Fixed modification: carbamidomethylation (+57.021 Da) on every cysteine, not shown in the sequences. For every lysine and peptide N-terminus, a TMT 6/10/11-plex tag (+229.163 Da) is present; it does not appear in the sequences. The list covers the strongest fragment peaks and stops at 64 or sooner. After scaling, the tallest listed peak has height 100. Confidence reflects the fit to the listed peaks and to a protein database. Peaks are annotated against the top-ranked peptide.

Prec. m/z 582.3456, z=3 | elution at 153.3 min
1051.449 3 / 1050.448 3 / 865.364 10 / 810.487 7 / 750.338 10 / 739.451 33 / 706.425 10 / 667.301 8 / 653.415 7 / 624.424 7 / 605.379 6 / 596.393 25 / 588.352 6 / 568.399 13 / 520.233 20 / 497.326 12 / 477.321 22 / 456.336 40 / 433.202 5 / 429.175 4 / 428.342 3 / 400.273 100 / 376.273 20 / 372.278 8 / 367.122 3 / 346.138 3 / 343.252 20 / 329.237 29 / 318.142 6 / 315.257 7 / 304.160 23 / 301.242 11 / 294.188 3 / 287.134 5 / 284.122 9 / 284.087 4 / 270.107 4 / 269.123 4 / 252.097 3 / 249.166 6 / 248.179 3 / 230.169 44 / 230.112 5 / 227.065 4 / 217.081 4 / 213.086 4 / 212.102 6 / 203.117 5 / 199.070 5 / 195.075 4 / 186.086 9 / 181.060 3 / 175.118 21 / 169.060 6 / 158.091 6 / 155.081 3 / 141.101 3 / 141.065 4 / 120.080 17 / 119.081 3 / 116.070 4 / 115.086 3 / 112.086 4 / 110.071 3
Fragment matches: cleaved tag (230.169); internal-PAD (284.122); y3-H2O(2+) (294.188); a1 (315.257); b1 (343.252); y1 (376.273); a2 (428.342); b2 (456.336); y2 (477.321); y3-NH3 (588.352); y3 (605.379); b4 (624.424); y4 (706.425); b5 (739.451); b6 (810.487)
First choice: ILPADATQTQTK (confidence 99%)
Chemical formula: C71[13C]8H135N17[15N]2O24
Monoisotopic mass: 1744.0136 Da
Share of listed intensity explained: 34%
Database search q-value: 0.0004
Source protein: Flagellar radial spoke protein 3 (RSP3, P12759)
Protein positions: 57-68
Precursor neutral mass: 1744.015 Da
Residues whose order the peaks leave open: P3-A4, T7-Q8

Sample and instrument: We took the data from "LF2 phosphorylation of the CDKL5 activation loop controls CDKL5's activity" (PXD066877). This sample is of Chlamydomonas reinhardtii origin. The sample: method: TMT 6-plex, Q Exactive Plus. The protease here was trypsin. MS2 fragmentation method: HCD.